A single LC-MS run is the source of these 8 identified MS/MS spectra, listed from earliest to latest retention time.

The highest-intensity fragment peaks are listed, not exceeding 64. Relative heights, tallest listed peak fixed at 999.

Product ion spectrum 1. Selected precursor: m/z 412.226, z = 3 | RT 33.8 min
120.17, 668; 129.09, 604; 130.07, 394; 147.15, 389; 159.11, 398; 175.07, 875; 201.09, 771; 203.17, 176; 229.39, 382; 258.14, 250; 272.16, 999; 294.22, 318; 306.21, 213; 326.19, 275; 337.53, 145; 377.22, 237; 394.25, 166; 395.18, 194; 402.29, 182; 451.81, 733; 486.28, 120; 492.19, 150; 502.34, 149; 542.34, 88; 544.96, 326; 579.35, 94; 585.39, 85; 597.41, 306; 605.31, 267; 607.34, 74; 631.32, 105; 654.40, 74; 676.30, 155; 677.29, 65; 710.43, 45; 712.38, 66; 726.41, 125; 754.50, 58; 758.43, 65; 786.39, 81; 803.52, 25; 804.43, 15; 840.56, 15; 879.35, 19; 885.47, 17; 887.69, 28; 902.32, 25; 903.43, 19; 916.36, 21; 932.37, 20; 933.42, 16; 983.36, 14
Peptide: WALDVAFVWK - 99%
Modified residues: none; Cleavages seen: 7 of 9; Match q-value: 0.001; Neutral mass: 1233.656 Da
Fragment matches:
120.17, 668 imm(F); 129.09, 604 y1-H2O; 130.07, 394 unknown; 147.15, 389 y1; 159.11, 398 imm(W); 175.07, 875 unknown; 201.09, 771 unknown; 203.17, 176 unknown; 229.39, 382 unknown; 258.14, 250 b2; 272.16, 999 unknown; 294.22, 318 unknown; 306.21, 213 unknown; 326.19, 275 unknown; 337.53, 145 unknown; 377.22, 237 unknown; 394.25, 166 unknown; 395.18, 194 unknown; 402.29, 182 b7 2+; 451.81, 733 b8 2+; 486.28, 120 b4; 492.19, 150 unknown; 502.34, 149 unknown; 542.34, 88 unknown; 544.96, 326 b9 2+; 579.35, 94 y4; 585.39, 85 b5; 597.41, 306 unknown; 605.31, 267 unknown; 607.34, 74 unknown; 631.32, 105 unknown; 654.40, 74 unknown; 676.30, 155 unknown; 677.29, 65 unknown; 710.43, 45 unknown; 712.38, 66 unknown; 726.41, 125 unknown; 754.50, 58 unknown; 758.43, 65 unknown; 786.39, 81 unknown; 803.52, 25 b7; 804.43, 15 b7 13C; 840.56, 15 unknown; 879.35, 19 unknown; 885.47, 17 unknown; 887.69, 28 unknown; 902.32, 25 b8; 903.43, 19 unknown; 916.36, 21 unknown; 932.37, 20 unknown; 933.42, 16 unknown; 983.36, 14 unknown

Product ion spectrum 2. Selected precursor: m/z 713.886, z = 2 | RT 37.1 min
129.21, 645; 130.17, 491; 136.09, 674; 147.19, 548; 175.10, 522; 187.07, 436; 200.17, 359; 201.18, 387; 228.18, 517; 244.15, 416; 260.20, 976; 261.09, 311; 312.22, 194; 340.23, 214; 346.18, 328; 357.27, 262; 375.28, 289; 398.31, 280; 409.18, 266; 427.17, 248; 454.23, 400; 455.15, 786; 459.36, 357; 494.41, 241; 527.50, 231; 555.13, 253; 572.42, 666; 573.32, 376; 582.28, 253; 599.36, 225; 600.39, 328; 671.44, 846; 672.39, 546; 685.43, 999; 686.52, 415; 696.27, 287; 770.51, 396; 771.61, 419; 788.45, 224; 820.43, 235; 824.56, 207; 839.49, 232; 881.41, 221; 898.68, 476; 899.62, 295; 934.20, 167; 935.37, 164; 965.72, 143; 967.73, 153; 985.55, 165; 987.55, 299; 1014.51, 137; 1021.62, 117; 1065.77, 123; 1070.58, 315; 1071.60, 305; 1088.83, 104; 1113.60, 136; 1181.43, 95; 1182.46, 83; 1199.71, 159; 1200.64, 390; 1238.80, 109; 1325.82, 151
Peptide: LNEGDQVVLINGR - 99%
Modified residues: none; Cleavages seen: 9 of 12; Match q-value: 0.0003; Neutral mass: 1425.757 Da
Fragment matches:
129.21, 645 unknown; 130.17, 491 unknown; 136.09, 674 unknown; 147.19, 548 unknown; 175.10, 522 y1; 187.07, 436 unknown; 200.17, 359 a2; 201.18, 387 unknown; 228.18, 517 b2; 244.15, 416 unknown; 260.20, 976 unknown; 261.09, 311 unknown; 312.22, 194 unknown; 340.23, 214 b3-NH3; 346.18, 328 y3; 357.27, 262 b3; 375.28, 289 unknown; 398.31, 280 unknown; 409.18, 266 unknown; 427.17, 248 unknown; 454.23, 400 unknown; 455.15, 786 unknown; 459.36, 357 y4; 494.41, 241 unknown; 527.50, 231 unknown; 555.13, 253 unknown; 572.42, 666 y5; 573.32, 376 unknown; 582.28, 253 unknown; 599.36, 225 unknown; 600.39, 328 y11 2+; 671.44, 846 y6; 672.39, 546 unknown; 685.43, 999 unknown; 686.52, 415 unknown; 696.27, 287 unknown; 770.51, 396 y7; 771.61, 419 unknown; 788.45, 224 unknown; 820.43, 235 unknown; 824.56, 207 unknown; 839.49, 232 unknown; 881.41, 221 unknown; 898.68, 476 y8; 899.62, 295 y8 13C; 934.20, 167 unknown; 935.37, 164 unknown; 965.72, 143 unknown; 967.73, 153 unknown; 985.55, 165 unknown; 987.55, 299 unknown; 1014.51, 137 unknown; 1021.62, 117 unknown; 1065.77, 123 unknown; 1070.58, 315 y10; 1071.60, 305 unknown; 1088.83, 104 unknown; 1113.60, 136 unknown; 1181.43, 95 unknown; 1182.46, 83 unknown; 1199.71, 159 y11; 1200.64, 390 unknown; 1238.80, 109 unknown; 1325.82, 151 unknown

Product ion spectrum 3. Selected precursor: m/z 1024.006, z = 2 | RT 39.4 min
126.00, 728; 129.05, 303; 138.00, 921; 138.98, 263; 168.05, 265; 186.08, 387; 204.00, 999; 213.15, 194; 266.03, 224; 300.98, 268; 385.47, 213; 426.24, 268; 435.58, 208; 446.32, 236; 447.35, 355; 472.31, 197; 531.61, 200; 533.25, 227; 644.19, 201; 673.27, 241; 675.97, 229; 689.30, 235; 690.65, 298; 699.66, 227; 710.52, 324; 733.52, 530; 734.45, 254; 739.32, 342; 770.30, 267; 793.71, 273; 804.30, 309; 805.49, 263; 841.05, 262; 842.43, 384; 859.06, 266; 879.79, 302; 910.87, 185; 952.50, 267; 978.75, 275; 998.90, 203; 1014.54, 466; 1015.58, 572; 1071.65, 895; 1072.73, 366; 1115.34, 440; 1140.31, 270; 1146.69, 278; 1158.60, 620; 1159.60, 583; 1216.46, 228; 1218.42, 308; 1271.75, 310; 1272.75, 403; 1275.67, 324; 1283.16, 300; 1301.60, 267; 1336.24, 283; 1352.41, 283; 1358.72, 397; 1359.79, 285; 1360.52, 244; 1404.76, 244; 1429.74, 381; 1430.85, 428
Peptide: SSIDSQASLSGPLAGSAAGSGAR - 90%
Modified residues: none; Cleavages seen: 9 of 22; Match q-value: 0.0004; Neutral mass: 2045.997 Da
Fragment matches:
126.00, 728 unknown; 129.05, 303 unknown; 138.00, 921 unknown; 138.98, 263 unknown; 168.05, 265 unknown; 186.08, 387 unknown; 204.00, 999 unknown; 213.15, 194 unknown; 266.03, 224 unknown; 300.98, 268 unknown; 385.47, 213 unknown; 426.24, 268 unknown; 435.58, 208 unknown; 446.32, 236 unknown; 447.35, 355 y5; 472.31, 197 b5-H2O; 531.61, 200 unknown; 533.25, 227 unknown; 644.19, 201 unknown; 673.27, 241 unknown; 675.97, 229 unknown; 689.30, 235 b7; 690.65, 298 unknown; 699.66, 227 unknown; 710.52, 324 unknown; 733.52, 530 y9; 734.45, 254 y9 13C; 739.32, 342 unknown; 770.30, 267 unknown; 793.71, 273 unknown; 804.30, 309 y10; 805.49, 263 unknown; 841.05, 262 unknown; 842.43, 384 unknown; 859.06, 266 unknown; 879.79, 302 unknown; 910.87, 185 unknown; 952.50, 267 unknown; 978.75, 275 unknown; 998.90, 203 unknown; 1014.54, 466 y12; 1015.58, 572 unknown; 1071.65, 895 y13; 1072.73, 366 y13 13C; 1115.34, 440 unknown; 1140.31, 270 unknown; 1146.69, 278 unknown; 1158.60, 620 y14; 1159.60, 583 unknown; 1216.46, 228 unknown; 1218.42, 308 unknown; 1271.75, 310 y15; 1272.75, 403 unknown; 1275.67, 324 unknown; 1283.16, 300 unknown; 1301.60, 267 unknown; 1336.24, 283 unknown; 1352.41, 283 unknown; 1358.72, 397 y16; 1359.79, 285 y16 13C; 1360.52, 244 unknown; 1404.76, 244 unknown; 1429.74, 381 y17; 1430.85, 428 unknown

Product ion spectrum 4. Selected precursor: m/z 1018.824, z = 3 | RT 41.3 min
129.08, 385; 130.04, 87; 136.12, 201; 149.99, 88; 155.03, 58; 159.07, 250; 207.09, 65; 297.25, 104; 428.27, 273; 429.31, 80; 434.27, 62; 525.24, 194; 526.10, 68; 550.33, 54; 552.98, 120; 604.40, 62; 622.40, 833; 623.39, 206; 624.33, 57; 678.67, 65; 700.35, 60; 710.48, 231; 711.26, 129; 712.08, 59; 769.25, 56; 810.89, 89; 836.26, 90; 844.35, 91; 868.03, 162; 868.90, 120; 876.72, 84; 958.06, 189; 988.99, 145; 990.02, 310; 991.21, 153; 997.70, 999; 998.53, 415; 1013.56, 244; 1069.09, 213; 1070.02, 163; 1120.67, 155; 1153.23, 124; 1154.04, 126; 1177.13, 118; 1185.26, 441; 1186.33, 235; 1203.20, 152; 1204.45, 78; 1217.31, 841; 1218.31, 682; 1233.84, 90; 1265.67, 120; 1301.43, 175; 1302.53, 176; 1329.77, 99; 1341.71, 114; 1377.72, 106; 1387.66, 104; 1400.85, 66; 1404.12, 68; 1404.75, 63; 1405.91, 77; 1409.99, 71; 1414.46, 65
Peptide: M[+15.9949]GRFPVREDLSDVTDEDTGPAQPPPPSK - 90%
Modified residues: oxidation on M1; Cleavages seen: 10 of 27; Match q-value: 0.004; Neutral mass: 3053.450 Da
Fragment matches:
129.08, 385 y1-H2O; 130.04, 87 unknown; 136.12, 201 unknown; 149.99, 88 unknown; 155.03, 58 unknown; 159.07, 250 unknown; 207.09, 65 unknown; 297.25, 104 unknown; 428.27, 273 y4; 429.31, 80 y4 13C; 434.27, 62 unknown; 525.24, 194 y5; 526.10, 68 y5 13C; 550.33, 54 unknown; 552.98, 120 b9 2+; 604.40, 62 y6-H2O; 622.40, 833 y6; 623.39, 206 y6 13C; 624.33, 57 unknown; 678.67, 65 unknown; 700.35, 60 unknown; 710.48, 231 b12 2+; 711.26, 129 unknown; 712.08, 59 unknown; 769.25, 56 unknown; 810.89, 89 b14 2+; 836.26, 90 unknown; 844.35, 91 unknown; 868.03, 162 b15 2+; 868.90, 120 unknown; 876.72, 84 b24 3+; 958.06, 189 unknown; 988.99, 145 unknown; 990.02, 310 b17 2+; 991.21, 153 unknown; 997.70, 999 unknown; 998.53, 415 unknown; 1013.56, 244 unknown; 1069.09, 213 b19 2+; 1070.02, 163 unknown; 1120.67, 155 unknown; 1153.23, 124 b21 2+; 1154.04, 126 unknown; 1177.13, 118 unknown; 1185.26, 441 unknown; 1186.33, 235 unknown; 1203.20, 152 unknown; 1204.45, 78 unknown; 1217.31, 841 b22 2+; 1218.31, 682 unknown; 1233.84, 90 unknown; 1265.67, 120 b23 2+; 1301.43, 175 unknown; 1302.53, 176 y13-H2O; 1329.77, 99 unknown; 1341.71, 114 unknown; 1377.72, 106 unknown; 1387.66, 104 unknown; 1400.85, 66 unknown; 1404.12, 68 unknown; 1404.75, 63 unknown; 1405.91, 77 unknown; 1409.99, 71 unknown; 1414.46, 65 unknown

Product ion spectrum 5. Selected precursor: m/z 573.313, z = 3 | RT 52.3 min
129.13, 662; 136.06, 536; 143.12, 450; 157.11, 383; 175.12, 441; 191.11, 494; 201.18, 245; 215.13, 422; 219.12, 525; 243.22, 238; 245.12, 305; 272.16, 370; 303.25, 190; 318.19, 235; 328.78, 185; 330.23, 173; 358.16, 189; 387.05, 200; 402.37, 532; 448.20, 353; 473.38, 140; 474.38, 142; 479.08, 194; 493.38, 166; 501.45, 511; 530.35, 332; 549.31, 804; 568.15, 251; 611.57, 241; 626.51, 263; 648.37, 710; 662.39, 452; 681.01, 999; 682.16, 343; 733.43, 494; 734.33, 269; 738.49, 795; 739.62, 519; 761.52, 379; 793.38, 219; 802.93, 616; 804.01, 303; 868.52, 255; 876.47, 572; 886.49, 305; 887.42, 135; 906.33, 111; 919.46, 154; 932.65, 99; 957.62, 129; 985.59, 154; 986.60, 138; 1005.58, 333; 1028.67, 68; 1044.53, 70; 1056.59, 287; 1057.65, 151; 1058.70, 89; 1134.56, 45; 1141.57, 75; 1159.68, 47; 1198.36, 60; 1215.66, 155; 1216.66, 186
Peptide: IEDIRATSVALTWSR - 99%
Modified residues: none; Cleavages seen: 10 of 14; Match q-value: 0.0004; Neutral mass: 1716.917 Da
Fragment matches:
129.13, 662 unknown; 136.06, 536 unknown; 143.12, 450 unknown; 157.11, 383 y1-H2O; 175.12, 441 y1; 191.11, 494 unknown; 201.18, 245 unknown; 215.13, 422 a2; 219.12, 525 unknown; 243.22, 238 b2; 245.12, 305 unknown; 272.16, 370 unknown; 303.25, 190 unknown; 318.19, 235 unknown; 328.78, 185 unknown; 330.23, 173 a3; 358.16, 189 b3; 387.05, 200 unknown; 402.37, 532 unknown; 448.20, 353 y3; 473.38, 140 unknown; 474.38, 142 unknown; 479.08, 194 unknown; 493.38, 166 b9 2+; 501.45, 511 unknown; 530.35, 332 unknown; 549.31, 804 y4; 568.15, 251 unknown; 611.57, 241 unknown; 626.51, 263 unknown; 648.37, 710 unknown; 662.39, 452 y5; 681.01, 999 y12 2+; 682.16, 343 unknown; 733.43, 494 y6; 734.33, 269 y6 13C; 738.49, 795 y13 2+; 739.62, 519 unknown; 761.52, 379 unknown; 793.38, 219 unknown; 802.93, 616 y14 2+; 804.01, 303 unknown; 868.52, 255 b8-H2O; 876.47, 572 unknown; 886.49, 305 b8; 887.42, 135 b8 13C; 906.33, 111 unknown; 919.46, 154 y8; 932.65, 99 unknown; 957.62, 129 unknown; 985.59, 154 b9; 986.60, 138 unknown; 1005.58, 333 unknown; 1028.67, 68 a10; 1044.53, 70 unknown; 1056.59, 287 b10; 1057.65, 151 b10 13C; 1058.70, 89 unknown; 1134.56, 45 unknown; 1141.57, 75 unknown; 1159.68, 47 unknown; 1198.36, 60 unknown; 1215.66, 155 unknown; 1216.66, 186 unknown

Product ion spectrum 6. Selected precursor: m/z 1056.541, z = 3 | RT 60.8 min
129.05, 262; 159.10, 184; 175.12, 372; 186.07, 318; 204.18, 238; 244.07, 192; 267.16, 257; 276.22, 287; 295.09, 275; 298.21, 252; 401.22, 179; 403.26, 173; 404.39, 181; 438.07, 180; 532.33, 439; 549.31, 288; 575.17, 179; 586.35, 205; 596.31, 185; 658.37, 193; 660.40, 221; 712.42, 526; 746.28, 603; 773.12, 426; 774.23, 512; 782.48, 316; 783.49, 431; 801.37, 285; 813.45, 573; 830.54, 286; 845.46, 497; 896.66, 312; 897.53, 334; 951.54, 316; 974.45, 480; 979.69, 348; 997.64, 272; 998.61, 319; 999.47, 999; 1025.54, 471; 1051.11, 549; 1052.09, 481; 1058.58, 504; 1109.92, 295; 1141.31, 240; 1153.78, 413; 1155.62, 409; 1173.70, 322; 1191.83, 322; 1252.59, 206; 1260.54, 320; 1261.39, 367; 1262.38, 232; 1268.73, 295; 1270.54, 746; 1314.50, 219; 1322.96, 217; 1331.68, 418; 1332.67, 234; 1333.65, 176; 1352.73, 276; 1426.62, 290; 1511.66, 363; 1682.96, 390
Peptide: IRSIEALLEAGQAQDIQASQAEANQQQTR - 99%
Modified residues: none; Cleavages seen: 17 of 28; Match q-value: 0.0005; Neutral mass: 3166.601 Da
Fragment matches:
129.05, 262 unknown; 159.10, 184 unknown; 175.12, 372 y1; 186.07, 318 unknown; 204.18, 238 unknown; 244.07, 192 unknown; 267.16, 257 unknown; 276.22, 287 y2; 295.09, 275 unknown; 298.21, 252 unknown; 401.22, 179 unknown; 403.26, 173 unknown; 404.39, 181 y3; 438.07, 180 unknown; 532.33, 439 y4; 549.31, 288 b10 2+; 575.17, 179 unknown; 586.35, 205 unknown; 596.31, 185 unknown; 658.37, 193 unknown; 660.40, 221 y5; 712.42, 526 unknown; 746.28, 603 unknown; 773.12, 426 unknown; 774.23, 512 y6; 782.48, 316 unknown; 783.49, 431 b7; 801.37, 285 unknown; 813.45, 573 unknown; 830.54, 286 unknown; 845.46, 497 y7; 896.66, 312 b8; 897.53, 334 unknown; 951.54, 316 unknown; 974.45, 480 y8; 979.69, 348 unknown; 997.64, 272 a9; 998.61, 319 unknown; 999.47, 999 unknown; 1025.54, 471 b9; 1051.11, 549 unknown; 1052.09, 481 unknown; 1058.58, 504 unknown; 1109.92, 295 unknown; 1141.31, 240 unknown; 1153.78, 413 b11; 1155.62, 409 y10-H2O; 1173.70, 322 y10; 1191.83, 322 unknown; 1252.59, 206 unknown; 1260.54, 320 y11; 1261.39, 367 unknown; 1262.38, 232 unknown; 1268.73, 295 unknown; 1270.54, 746 unknown; 1314.50, 219 unknown; 1322.96, 217 unknown; 1331.68, 418 y12; 1332.67, 234 y12 13C; 1333.65, 176 unknown; 1352.73, 276 b13; 1426.62, 290 unknown; 1511.66, 363 unknown; 1682.96, 390 unknown

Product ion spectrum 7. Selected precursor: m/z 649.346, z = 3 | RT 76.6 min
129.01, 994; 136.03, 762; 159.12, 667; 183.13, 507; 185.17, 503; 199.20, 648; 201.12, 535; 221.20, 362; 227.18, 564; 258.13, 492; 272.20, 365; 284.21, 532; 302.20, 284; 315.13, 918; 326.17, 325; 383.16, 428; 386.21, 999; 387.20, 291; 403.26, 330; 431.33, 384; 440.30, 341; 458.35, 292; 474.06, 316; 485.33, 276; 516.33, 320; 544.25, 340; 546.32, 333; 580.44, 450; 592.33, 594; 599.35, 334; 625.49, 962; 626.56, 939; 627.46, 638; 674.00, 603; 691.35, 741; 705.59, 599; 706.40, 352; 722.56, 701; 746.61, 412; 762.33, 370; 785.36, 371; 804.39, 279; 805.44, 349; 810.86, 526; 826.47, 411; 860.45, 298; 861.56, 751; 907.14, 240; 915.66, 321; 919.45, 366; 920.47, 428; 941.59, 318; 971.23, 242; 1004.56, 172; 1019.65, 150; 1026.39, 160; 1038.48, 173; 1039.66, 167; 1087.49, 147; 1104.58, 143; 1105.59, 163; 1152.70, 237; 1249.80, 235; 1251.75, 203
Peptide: SPVFIAQVGQDLVSQTEK - 90%
Modified residues: none; Cleavages seen: 10 of 17; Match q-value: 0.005; Neutral mass: 1945.016 Da
Fragment matches:
129.01, 994 unknown; 136.03, 762 unknown; 159.12, 667 unknown; 183.13, 507 unknown; 185.17, 503 b2; 199.20, 648 unknown; 201.12, 535 unknown; 221.20, 362 unknown; 227.18, 564 unknown; 258.13, 492 unknown; 272.20, 365 unknown; 284.21, 532 b3; 302.20, 284 unknown; 315.13, 918 unknown; 326.17, 325 unknown; 383.16, 428 unknown; 386.21, 999 unknown; 387.20, 291 unknown; 403.26, 330 unknown; 431.33, 384 b4; 440.30, 341 unknown; 458.35, 292 unknown; 474.06, 316 unknown; 485.33, 276 unknown; 516.33, 320 unknown; 544.25, 340 b5; 546.32, 333 unknown; 580.44, 450 unknown; 592.33, 594 y5; 599.35, 334 unknown; 625.49, 962 unknown; 626.56, 939 unknown; 627.46, 638 unknown; 674.00, 603 unknown; 691.35, 741 y6; 705.59, 599 unknown; 706.40, 352 unknown; 722.56, 701 unknown; 746.61, 412 unknown; 762.33, 370 unknown; 785.36, 371 b15 2+; 804.39, 279 y7; 805.44, 349 unknown; 810.86, 526 unknown; 826.47, 411 unknown; 860.45, 298 unknown; 861.56, 751 unknown; 907.14, 240 unknown; 915.66, 321 unknown; 919.45, 366 y8; 920.47, 428 unknown; 941.59, 318 unknown; 971.23, 242 unknown; 1004.56, 172 unknown; 1019.65, 150 unknown; 1026.39, 160 unknown; 1038.48, 173 unknown; 1039.66, 167 unknown; 1087.49, 147 y10-NH3; 1104.58, 143 y10; 1105.59, 163 unknown; 1152.70, 237 unknown; 1249.80, 235 unknown; 1251.75, 203 unknown

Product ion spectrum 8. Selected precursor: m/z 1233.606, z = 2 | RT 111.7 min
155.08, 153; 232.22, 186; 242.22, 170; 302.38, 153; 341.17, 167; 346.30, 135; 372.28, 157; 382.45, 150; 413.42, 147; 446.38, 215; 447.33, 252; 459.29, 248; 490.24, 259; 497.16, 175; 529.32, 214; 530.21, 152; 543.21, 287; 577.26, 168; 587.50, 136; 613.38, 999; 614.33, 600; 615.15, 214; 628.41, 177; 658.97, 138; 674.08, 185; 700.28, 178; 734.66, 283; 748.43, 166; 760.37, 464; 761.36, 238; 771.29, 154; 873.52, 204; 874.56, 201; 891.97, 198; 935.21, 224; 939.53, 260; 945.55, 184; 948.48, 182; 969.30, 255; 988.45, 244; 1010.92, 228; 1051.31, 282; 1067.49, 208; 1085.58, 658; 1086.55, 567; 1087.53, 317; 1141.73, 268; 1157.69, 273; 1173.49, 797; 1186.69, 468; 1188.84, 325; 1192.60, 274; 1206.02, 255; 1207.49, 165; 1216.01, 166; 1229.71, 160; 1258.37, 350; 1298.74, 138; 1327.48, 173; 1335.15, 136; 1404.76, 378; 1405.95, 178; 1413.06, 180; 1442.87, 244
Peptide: ASAGAMEVMDVFATPDLPGFLQAK - 90%
Modified residues: none; Cleavages seen: 8 of 23; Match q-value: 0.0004; Neutral mass: 2465.197 Da
Fragment matches:
155.08, 153 unknown; 232.22, 186 unknown; 242.22, 170 unknown; 302.38, 153 unknown; 341.17, 167 unknown; 346.30, 135 y3; 372.28, 157 unknown; 382.45, 150 unknown; 413.42, 147 unknown; 446.38, 215 unknown; 447.33, 252 unknown; 459.29, 248 y4; 490.24, 259 unknown; 497.16, 175 unknown; 529.32, 214 unknown; 530.21, 152 unknown; 543.21, 287 unknown; 577.26, 168 unknown; 587.50, 136 unknown; 613.38, 999 unknown; 614.33, 600 unknown; 615.15, 214 unknown; 628.41, 177 unknown; 658.97, 138 unknown; 674.08, 185 unknown; 700.28, 178 unknown; 734.66, 283 unknown; 748.43, 166 unknown; 760.37, 464 y7; 761.36, 238 y7 13C; 771.29, 154 unknown; 873.52, 204 y8; 874.56, 201 unknown; 891.97, 198 unknown; 935.21, 224 unknown; 939.53, 260 unknown; 945.55, 184 unknown; 948.48, 182 unknown; 969.30, 255 unknown; 988.45, 244 y9; 1010.92, 228 unknown; 1051.31, 282 unknown; 1067.49, 208 unknown; 1085.58, 658 y10; 1086.55, 567 y10 13C; 1087.53, 317 unknown; 1141.73, 268 unknown; 1157.69, 273 unknown; 1173.49, 797 unknown; 1186.69, 468 y11; 1188.84, 325 unknown; 1192.60, 274 unknown; 1206.02, 255 unknown; 1207.49, 165 unknown; 1216.01, 166 unknown; 1229.71, 160 unknown; 1258.37, 350 unknown; 1298.74, 138 unknown; 1327.48, 173 unknown; 1335.15, 136 unknown; 1404.76, 378 y13; 1405.95, 178 y13 13C; 1413.06, 180 unknown; 1442.87, 244 unknown

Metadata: Sample: Mus musculus. The study maps proteins that bind the glutamate receptor delta-1 (GluD1) at developing synapses, to explain how it organises inhibitory synapses. GluD1 was immunoprecipitated from synaptic membrane fractions of postnatal day 15 mouse brains in three independent replicates, each compared with a control pull-down using total rabbit IgG. Recorded for this sample: strain: Swiss; material: brain synaptic membrane fraction; time: postnatal day 15; extract: immunoprecipitation, on-bead tryptic digest. Enzyme used for proteolysis: trypsin. The instrument in this experiment was Orbitrap Fusion Lumos; ions were fragmented by HCD. Fragment masses are of low resolution, good to about 0.5 m/z.